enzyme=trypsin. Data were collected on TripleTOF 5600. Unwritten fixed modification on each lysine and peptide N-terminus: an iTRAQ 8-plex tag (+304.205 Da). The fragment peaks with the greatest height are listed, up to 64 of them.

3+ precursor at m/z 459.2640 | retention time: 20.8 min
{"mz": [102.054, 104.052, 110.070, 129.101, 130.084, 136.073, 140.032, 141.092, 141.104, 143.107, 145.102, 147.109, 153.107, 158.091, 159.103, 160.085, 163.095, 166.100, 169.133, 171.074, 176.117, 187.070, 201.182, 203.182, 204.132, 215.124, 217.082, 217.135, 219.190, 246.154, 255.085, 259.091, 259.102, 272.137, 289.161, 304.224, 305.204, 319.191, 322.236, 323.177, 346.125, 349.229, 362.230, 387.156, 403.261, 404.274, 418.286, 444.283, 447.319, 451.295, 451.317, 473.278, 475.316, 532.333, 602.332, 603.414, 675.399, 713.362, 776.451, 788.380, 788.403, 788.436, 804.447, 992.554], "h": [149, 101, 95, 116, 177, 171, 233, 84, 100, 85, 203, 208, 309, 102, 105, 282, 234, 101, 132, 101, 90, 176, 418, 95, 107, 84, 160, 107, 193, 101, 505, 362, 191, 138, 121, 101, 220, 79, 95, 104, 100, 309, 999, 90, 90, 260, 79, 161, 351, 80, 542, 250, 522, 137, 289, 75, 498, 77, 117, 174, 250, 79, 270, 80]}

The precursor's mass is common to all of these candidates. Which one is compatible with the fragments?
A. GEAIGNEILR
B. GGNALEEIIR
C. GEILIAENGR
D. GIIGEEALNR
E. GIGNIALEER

D fits best.

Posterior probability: 0.99
Fragment matches: 102.054 (immonium E); 158.091 (y1-NH3+); 272.137 (y2-NH3+); 289.161 (y2+); 362.230 (b1+); 447.319 (a2+); 473.278 (y4+); 475.316 (b2+); 602.332 (y5+); 713.362 (y6-H2O+); 788.380 (y7+)